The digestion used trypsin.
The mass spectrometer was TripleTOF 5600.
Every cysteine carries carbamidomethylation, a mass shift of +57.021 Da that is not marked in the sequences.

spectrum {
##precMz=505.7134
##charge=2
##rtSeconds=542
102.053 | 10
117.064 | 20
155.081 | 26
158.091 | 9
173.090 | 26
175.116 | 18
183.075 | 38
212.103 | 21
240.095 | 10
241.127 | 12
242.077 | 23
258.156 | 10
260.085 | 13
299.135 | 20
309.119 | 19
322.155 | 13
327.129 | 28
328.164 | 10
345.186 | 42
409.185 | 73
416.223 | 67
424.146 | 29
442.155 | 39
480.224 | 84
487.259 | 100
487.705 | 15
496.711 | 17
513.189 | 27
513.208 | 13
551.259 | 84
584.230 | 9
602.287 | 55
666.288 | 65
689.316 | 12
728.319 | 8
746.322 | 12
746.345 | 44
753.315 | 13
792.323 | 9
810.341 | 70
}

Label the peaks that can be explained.
a_1 = 102.05 | y_1-NH3 = 158.09 | a_2 = 173.09 | y_1 = 175.12 | b_2-H2O = 183.08 | b_3-H2O = 240.10 | int. GSD-H2O = 242.08 | y_2-CH4SO = 258.16 | int. GSD = 260.09 | y_2 = 322.16 | b_4-H2O = 327.13 | y_3-CH4SO = 345.19 | y_3 = 409.19 | y_4-CH4SO = 416.22 | b_5-H2O = 442.16 | y_4 = 480.22 | y_5-CH4SO = 487.26 | precursor-H2O++ = 496.71 | b_6-H2O = 513.19 | y_5 = 551.26 | b_7-H2O = 584.23 | y_6-CH4SO = 602.29 | y_6 = 666.29 | y_7-CH4SO = 689.32 | y_8-CH4SO = 746.35 | y_7 = 753.32 | y_8-H2O = 792.32 | y_8 = 810.34

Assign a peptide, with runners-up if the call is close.
EAGSDAASM[+15.9949]R
Probability: 0.99

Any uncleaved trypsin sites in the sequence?
None were missed.

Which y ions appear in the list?
y1, y2, y3, y4, y5, y6, y7 and y8.